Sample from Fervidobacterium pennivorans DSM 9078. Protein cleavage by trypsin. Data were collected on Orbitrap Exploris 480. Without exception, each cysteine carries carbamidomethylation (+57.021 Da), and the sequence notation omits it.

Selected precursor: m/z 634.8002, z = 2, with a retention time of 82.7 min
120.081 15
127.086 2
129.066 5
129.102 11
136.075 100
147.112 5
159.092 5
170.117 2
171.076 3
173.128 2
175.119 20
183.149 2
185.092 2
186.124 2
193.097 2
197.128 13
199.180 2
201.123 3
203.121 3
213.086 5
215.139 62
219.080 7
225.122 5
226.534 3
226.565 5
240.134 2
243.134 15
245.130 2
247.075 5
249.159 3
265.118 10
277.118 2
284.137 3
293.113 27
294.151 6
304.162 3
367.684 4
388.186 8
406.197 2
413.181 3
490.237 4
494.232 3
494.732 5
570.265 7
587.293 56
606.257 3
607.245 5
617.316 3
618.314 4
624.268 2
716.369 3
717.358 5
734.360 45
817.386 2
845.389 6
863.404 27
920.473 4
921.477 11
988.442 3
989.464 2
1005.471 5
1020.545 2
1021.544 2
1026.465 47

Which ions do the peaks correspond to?
ion	m/z
y1 +R	175.119
y2 +E	304.162
y3 +W	490.237
y4 +P	587.293
y4²⁺	294.151
y5 +F	734.360
y5²⁺	367.684
y6 +E	863.404
y7 +Y	1026.465
b2 +EI	243.134
b3 +Y	406.197
y4-NH3	570.265
y6-H2O	845.389
b2-H2O	225.122
b3-H2O	388.186
a2	215.139
int FP	245.130
int YE-CO	265.118
int EF	277.118
int PW	284.137
int YE	293.113
int PWE	413.181
imm(F)	120.081
imm(Y)	136.075
imm(W)	159.092

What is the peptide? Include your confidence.
EIYEFPWER
Assignment confidence: near certain, 99%

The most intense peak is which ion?
m/z: 136.075 | Ion: imm(Y) | Description: the immonium ion of tyrosine

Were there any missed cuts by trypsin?
No.

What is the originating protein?
Uncharacterized protein (Ferpe_1787, H9UE97), residues 60 to 68.

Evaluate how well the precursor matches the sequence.
A theoretical m/z of 634.8009 puts the error at -1.2 ppm.